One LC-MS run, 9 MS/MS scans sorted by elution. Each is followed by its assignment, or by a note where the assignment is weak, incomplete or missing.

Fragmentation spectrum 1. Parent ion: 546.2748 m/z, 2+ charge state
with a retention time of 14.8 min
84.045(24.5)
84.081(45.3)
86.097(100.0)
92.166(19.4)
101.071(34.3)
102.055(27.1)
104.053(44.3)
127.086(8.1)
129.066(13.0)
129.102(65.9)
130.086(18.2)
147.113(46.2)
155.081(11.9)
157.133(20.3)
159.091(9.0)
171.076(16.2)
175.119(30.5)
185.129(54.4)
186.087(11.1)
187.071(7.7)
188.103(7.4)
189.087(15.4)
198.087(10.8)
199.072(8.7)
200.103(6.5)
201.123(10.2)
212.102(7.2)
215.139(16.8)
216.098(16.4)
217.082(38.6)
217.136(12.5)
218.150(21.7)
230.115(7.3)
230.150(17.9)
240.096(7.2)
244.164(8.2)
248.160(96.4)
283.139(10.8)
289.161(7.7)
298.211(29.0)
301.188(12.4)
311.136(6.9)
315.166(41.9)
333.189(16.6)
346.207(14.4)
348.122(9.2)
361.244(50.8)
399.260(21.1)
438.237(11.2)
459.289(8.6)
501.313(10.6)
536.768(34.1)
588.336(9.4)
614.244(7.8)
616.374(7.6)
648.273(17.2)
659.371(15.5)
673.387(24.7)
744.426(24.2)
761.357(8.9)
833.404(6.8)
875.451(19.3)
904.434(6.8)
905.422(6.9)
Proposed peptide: QSSEAEIQAK at M+1
Reliability: 0.90
Matched intensity: 40%
Fragment matches: immonium E-H2O = 84.045, immonium K-NH3 = 84.081, immonium L/I = 86.097, a1+ = 101.071, immonium E = 102.055, y1-H2O+ = 129.102, y1-NH3+ = 130.086, y1+ = 147.113, a2+ = 188.103, b2-H2O+ = 198.087, b2-NH3+ = 199.072, y2-NH3+ = 201.123, b2+ = 216.098, y2+ = 218.150, y3+ = 346.207, y4+ = 459.289, prec-H2O++ = 536.768, y5+ = 588.336, b6-H2O+ = 614.244, y6+ = 659.371, y8+ = 875.451

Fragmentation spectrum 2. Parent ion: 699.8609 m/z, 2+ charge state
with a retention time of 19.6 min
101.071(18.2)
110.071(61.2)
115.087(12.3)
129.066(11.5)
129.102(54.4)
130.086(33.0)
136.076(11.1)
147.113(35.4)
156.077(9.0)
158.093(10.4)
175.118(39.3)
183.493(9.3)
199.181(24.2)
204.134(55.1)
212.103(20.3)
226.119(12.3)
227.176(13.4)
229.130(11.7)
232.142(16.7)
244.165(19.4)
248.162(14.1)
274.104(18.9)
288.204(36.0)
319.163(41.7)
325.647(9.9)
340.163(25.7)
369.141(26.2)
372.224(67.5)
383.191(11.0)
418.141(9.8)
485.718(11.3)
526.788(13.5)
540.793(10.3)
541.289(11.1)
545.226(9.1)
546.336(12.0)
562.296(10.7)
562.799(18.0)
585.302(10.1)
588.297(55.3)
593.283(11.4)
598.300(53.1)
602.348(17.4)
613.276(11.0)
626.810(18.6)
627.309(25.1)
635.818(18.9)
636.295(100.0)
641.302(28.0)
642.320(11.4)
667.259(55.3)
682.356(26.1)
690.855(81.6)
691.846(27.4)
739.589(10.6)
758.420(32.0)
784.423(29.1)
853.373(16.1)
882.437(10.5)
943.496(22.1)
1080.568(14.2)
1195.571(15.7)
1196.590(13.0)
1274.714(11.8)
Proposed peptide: ILYRPDGQHDGK
Reliability: 0.99
Matched intensity: 48%
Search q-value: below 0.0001
Protein: Contactin-1 (Cntn1, P12960)
Position in protein: 944-955
Taxon: Mus musculus
Fragment matches: immonium Q = 101.071, immonium H = 110.071, y1-H2O+ = 129.102, y1-NH3+ = 130.086, immonium Y = 136.076, y1+ = 147.113, a2+ = 199.181, y2+ = 204.134, b2+ = 227.176, y3+ = 319.163, b3-H2O+ = 372.224, b9++ = 540.793, b4+ = 546.336, b10++ = 598.300, b11++ = 626.810, b11++ isotope = 627.309, y6+ = 641.302, prec-H2O++ = 690.855, b6+ = 758.420, y8+ = 853.373, b8+ = 943.496, b9+ = 1080.568, b10+ = 1195.571

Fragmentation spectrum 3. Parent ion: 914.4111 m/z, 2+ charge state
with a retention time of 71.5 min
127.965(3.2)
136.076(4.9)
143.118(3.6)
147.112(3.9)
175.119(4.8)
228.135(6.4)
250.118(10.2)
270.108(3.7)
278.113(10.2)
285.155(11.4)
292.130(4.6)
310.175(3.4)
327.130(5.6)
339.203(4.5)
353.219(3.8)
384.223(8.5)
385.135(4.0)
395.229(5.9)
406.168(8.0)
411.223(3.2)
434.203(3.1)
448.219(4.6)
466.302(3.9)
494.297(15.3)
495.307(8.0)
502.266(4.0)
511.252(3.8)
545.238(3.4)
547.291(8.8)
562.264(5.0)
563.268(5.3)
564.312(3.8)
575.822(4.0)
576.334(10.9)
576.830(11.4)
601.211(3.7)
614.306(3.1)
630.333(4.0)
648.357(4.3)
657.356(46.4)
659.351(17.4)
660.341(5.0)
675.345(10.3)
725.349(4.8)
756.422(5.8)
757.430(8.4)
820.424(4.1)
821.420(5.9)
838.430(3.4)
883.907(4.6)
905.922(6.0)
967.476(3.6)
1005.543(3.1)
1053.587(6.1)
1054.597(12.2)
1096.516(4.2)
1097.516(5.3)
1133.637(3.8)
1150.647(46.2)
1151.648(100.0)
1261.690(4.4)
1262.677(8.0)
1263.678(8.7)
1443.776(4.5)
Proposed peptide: (ac)-GSTDTDIEELENATYK
Reliability: 0.90
Matched intensity: 9%
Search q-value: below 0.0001
Protein: Dual specificity calcium/calmodulin-dependent 3',5'-cyclic nucleotide phosphodiesterase 1A (Pde1a, Q61481)
Position in protein: 2-17
Taxon: Mus musculus
Fragment matches: immonium Y = 136.076, y1+ = 147.112, b3-H2O+ = 270.108, y2+ = 310.175, b4-H2O+ = 385.135, y3+ = 411.223, b6-H2O+ = 601.211, y6+ = 725.349, y7-H2O+ = 820.424, y7+ = 838.430, y8+ = 967.476, y9+ = 1096.516, y9+ isotope = 1097.516

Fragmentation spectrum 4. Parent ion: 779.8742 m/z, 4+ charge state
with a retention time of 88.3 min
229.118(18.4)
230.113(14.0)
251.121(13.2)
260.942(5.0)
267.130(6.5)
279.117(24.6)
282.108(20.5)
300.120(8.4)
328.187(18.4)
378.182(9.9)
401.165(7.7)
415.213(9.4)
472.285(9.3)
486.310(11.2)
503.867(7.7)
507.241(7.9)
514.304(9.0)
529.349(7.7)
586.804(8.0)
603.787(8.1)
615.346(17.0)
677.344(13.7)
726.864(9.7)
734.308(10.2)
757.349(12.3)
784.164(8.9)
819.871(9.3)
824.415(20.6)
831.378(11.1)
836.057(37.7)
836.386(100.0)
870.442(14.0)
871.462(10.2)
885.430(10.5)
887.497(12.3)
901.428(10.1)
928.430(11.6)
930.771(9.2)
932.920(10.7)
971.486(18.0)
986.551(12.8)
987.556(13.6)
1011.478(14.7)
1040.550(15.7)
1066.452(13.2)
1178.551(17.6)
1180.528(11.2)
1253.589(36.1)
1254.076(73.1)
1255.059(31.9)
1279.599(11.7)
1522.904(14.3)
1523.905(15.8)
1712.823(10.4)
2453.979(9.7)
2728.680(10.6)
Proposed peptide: VLDSPVPDC(cam)LGVHC(cam)DFHQGLLSFYNAR
Reliability: 0.90
Matched intensity: 31%
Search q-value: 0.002
Protein: Fibronectin type III and SPRY domain-containing protein 1 (Fsd1, Q7TPM6)
Position in protein: 413-439
Taxon: Mus musculus
Fragment matches: b3+ = 328.187, b4+ = 415.213, y12++ = 726.864, y6+ = 757.349, y21+++ = 836.057, y21+++ isotope = 836.386, y7+ = 870.442, y23+++ = 901.428, y15++ = 932.920, y9+ = 1040.550, y21++ = 1253.589

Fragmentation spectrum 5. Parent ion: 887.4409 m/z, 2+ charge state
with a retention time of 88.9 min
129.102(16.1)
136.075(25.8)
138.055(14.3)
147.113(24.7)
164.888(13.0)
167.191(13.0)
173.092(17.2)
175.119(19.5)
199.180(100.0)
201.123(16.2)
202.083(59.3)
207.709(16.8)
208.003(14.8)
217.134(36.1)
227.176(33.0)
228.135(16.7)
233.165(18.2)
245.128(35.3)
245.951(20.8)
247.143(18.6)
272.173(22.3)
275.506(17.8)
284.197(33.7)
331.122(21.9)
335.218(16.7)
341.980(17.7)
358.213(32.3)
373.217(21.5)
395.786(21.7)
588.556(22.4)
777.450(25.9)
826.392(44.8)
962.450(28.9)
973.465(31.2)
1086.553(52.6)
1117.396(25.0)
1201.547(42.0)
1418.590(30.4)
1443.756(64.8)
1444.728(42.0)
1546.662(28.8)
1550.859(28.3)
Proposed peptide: NSEPFIIFSGGLSYDK
Reliability: 0.90
Matched intensity: 32%
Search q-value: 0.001
Protein: Syntaxin-binding protein 5-like (Stxbp5l, Q5DQR4)
Position in protein: 317-332
Taxon: Mus musculus
Fragment matches: y1-H2O+ = 129.102, immonium Y = 136.075, y1+ = 147.113, b2+ = 202.083, internal-GGL = 228.135, b3+ = 331.122, internal-PFI = 358.213, y8+ = 826.392, y9+ = 973.465, y10+ = 1086.553, y13+ = 1443.756

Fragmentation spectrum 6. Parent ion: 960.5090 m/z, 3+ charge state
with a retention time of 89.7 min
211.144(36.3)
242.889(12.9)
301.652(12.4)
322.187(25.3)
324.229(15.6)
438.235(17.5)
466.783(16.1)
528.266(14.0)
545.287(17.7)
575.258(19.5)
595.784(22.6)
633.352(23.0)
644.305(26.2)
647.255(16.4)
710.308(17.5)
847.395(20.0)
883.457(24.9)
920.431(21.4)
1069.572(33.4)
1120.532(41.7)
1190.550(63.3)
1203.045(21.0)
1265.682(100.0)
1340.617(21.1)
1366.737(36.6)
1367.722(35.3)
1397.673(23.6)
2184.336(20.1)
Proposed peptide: HALPAGGGAAGSGDAPLLTPVSVQNFAYLK
Reliability: 0.60
Fragment matches: internal-LP = 211.144, b3+ = 322.187, internal-PLL = 324.229, b15++ = 595.784, y11++ = 633.352, b16++ = 644.305, y7+ = 883.457, y9+ = 1069.572, b15+ = 1190.550, y11+ = 1265.682, y12+ = 1366.737

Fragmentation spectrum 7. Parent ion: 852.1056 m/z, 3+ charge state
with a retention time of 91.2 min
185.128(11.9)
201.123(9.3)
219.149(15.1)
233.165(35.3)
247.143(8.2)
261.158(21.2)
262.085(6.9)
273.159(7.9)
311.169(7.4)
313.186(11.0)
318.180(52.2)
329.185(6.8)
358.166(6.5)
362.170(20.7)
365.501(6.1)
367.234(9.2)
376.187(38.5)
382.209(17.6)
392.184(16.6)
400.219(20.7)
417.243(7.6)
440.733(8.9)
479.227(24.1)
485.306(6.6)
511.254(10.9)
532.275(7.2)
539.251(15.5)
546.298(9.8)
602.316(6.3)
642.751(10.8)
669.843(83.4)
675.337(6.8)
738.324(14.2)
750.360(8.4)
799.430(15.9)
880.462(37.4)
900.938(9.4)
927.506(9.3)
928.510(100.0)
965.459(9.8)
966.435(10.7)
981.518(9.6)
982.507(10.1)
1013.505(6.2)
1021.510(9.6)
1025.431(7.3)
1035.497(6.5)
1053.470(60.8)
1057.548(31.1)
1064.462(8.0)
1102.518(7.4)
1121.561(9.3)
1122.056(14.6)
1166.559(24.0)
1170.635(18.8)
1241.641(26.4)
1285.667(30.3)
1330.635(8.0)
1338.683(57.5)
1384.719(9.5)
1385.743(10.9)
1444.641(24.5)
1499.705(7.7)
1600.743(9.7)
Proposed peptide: ALQSLLESLTC(cam)PPYTPTQHLER
Reliability: 0.90
Matched intensity: 30%
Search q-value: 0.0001
Protein: CYFIP-related Rac1 interactor A (Cyria, Q8BHZ0)
Position in protein: 102-123
Taxon: Mus musculus
Fragment matches: b2+ = 185.128, b3+ = 313.186, internal-PYT = 362.170, b4-H2O+ = 382.209, b4+ = 400.219, y3+ = 417.243, y7++ = 440.733, y11++ = 669.843, y7+ = 880.462, y8+ = 981.518, y17++ = 1021.510, y19++ = 1121.561, y19++ isotope = 1122.056, y10+ = 1241.641, y11+ = 1338.683
Apparently also in the isolation window: AVFVDLEPTVIDEVR (2+), giving b3+ = 318.180, b5+ = 532.275, y8+ = 928.510, y9+ = 1057.548, y10+ = 1170.635, y11+ = 1285.667

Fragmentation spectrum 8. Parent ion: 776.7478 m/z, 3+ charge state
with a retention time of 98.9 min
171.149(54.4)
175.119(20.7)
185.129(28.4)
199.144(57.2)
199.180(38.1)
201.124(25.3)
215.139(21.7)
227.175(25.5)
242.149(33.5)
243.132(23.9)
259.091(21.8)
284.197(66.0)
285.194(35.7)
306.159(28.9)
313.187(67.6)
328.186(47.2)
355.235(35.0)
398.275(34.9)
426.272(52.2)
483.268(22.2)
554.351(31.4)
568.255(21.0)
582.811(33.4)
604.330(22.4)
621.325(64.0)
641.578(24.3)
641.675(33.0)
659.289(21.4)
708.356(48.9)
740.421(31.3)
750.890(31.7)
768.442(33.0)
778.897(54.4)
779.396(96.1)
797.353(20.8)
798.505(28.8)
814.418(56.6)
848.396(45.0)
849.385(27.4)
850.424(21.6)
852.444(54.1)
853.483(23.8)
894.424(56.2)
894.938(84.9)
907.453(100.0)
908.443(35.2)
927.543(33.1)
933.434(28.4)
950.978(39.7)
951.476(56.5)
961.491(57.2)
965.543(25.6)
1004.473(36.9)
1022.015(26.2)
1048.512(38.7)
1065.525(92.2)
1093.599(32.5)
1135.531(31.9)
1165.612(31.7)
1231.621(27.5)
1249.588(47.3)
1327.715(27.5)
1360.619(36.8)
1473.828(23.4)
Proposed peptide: GPLLDDGALLQAVSAGAASPEFTK
Reliability: 0.90
Matched intensity: 30%
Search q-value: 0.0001
Protein: Protein FAM98A (Fam98a, Q3TJZ6)
Position in protein: 21-44
Taxon: Mus musculus
Fragment matches: internal-GAL = 242.149, internal-LQA = 313.187, internal-LLQ = 355.235, internal-ALLQ = 426.272, y5+ = 621.325, y6+ = 708.356, y7+ = 779.396, y8+ = 850.424, b9+ = 852.444, y9+ = 907.453, b10+ = 965.543, y21-H2O++ = 1022.015, y11+ = 1065.525, b11+ = 1093.599
Apparently also in the isolation window: VVELLADIVQNSSLEDSQIEK (3+), giving b2+ = 199.144, b3+ = 328.186, y5+ = 604.330, b7+ = 740.421, y7+ = 848.396, y8+ = 961.491, y9+ = 1048.512, y11+ = 1249.588

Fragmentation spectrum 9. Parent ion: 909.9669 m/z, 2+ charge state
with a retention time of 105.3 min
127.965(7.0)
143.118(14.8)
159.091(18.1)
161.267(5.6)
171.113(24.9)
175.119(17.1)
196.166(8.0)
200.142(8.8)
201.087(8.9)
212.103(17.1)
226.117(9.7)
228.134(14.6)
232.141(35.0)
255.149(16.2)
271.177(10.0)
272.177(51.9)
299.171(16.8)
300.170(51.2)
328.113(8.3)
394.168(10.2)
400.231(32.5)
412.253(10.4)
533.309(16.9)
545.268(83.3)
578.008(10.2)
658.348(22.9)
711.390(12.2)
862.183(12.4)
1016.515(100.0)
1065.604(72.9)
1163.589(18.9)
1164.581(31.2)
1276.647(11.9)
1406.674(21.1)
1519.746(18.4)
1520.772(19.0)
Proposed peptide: WLLNEFPNFIPTDGR
Reliability: 0.99
Matched intensity: 55%
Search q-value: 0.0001
Protein: Contactin-2 (Cntn2, Q61330)
Position in protein: 170-184
Taxon: Mus musculus
Fragment matches: immonium W = 159.091, y1+ = 175.119, internal-PN = 212.103, internal-LN = 228.134, y2+ = 232.141, a2+ = 272.177, b2+ = 300.170, y5+ = 545.268, y6+ = 658.348, y9+ = 1016.515, y10+ = 1163.589, y12+ = 1406.674, y13+ = 1519.746

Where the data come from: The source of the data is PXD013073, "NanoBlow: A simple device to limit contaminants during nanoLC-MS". The sample comes from Mus musculus. Experimental condition: material: brain tryptic digest; dose: 100 ng peptide injected. Protease for the digest: trypsin. Instrument and fragmentation method: Q Exactive, HCD.